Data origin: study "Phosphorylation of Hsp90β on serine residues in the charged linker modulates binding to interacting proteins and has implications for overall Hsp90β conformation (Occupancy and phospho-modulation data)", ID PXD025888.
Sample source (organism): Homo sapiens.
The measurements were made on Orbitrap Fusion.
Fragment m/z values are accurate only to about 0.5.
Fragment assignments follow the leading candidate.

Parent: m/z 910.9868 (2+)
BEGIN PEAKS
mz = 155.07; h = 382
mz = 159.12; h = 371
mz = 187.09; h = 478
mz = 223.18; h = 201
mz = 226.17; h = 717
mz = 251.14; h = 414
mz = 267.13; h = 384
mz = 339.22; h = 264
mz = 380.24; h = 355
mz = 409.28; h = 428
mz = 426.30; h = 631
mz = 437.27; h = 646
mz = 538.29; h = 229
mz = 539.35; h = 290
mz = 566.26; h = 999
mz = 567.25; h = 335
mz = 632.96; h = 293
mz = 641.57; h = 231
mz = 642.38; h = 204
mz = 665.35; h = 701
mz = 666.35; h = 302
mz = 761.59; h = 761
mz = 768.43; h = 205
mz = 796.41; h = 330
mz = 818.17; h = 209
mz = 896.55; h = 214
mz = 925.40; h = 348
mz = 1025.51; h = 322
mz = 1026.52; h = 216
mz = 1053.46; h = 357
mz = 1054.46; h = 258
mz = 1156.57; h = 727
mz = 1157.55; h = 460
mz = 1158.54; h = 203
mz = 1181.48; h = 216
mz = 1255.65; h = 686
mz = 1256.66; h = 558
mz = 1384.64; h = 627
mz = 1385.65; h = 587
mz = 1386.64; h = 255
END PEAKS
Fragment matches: y1+ = 155.07, y2+ = 226.17, y3+ = 339.22, y4+ = 426.30, y5+ = 539.35, y7+ = 768.43, y8+ = 896.55, y9+ = 1025.51, y10+ = 1156.57, y11+ = 1255.65, y12+ = 1384.64, y13++ = 761.59, y14++ = 818.17, b2+ = 187.09, b4+ = 437.27, b5+ = 566.26, b6+ = 665.35, b7+ = 796.41, b8+ = 925.40, b9+ = 1053.46, b10+ = 1181.48, b11-H2O++ = 632.96, a2+ = 159.12, a5+ = 538.29, b5+ 13C = 567.25, b6+ 13C = 666.35, y9+ 13C = 1026.52, b9+ 13C = 1054.46, y10+ 13C = 1157.55, y11+ 13C = 1256.66, y12+ 13C = 1385.65
Best match: SVLHEVMEQQTLSIAK[+8.0142]
Estimated probability: 99%
Other contenders: none
Modified residues: a heavy SILAC label on K16
Error: -0.2 ppm
Cleavages seen: 14 of 15
Species: Homo sapiens